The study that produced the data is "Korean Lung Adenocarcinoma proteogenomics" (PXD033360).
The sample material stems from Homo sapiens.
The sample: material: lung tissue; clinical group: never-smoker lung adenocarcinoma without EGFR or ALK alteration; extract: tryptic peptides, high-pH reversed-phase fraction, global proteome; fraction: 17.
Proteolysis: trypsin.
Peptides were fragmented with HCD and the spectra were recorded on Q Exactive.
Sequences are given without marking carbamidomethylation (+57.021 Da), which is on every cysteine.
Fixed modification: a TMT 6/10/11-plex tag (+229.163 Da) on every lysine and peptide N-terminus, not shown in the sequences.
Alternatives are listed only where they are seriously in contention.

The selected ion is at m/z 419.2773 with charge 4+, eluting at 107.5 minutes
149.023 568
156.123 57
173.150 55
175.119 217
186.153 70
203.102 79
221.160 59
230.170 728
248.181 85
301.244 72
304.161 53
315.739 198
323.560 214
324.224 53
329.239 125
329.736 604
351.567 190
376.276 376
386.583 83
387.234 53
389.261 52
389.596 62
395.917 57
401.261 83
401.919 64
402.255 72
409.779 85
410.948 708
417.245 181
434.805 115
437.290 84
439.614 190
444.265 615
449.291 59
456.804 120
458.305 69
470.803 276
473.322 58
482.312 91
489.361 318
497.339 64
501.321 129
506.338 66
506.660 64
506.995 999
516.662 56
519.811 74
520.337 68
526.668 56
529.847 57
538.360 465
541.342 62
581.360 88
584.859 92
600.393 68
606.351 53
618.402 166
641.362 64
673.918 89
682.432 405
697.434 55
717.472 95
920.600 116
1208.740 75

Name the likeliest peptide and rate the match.
VDKRVELK
Probability correct: 99%

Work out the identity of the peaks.
- whole tag, 230.170
- y6^3, 410.948
- b2, 444.265
- y1, 376.276
- y2, 489.361
- b4-17^2, 470.803
- y3, 618.402
- b1, 329.239
- y4, 717.472
- b6-17^2, 584.859
- y5^2, 437.290
- b3^2, 401.261
- a1, 301.244
- b5-17^2, 520.337
- y3-18, 600.393
- y7^3, 449.291
- b6^3, 395.917

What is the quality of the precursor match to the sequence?
Since the calculated m/z is 419.2775, the error works out to -0.4 ppm.

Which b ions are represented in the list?
b1, b2, b3 and b6.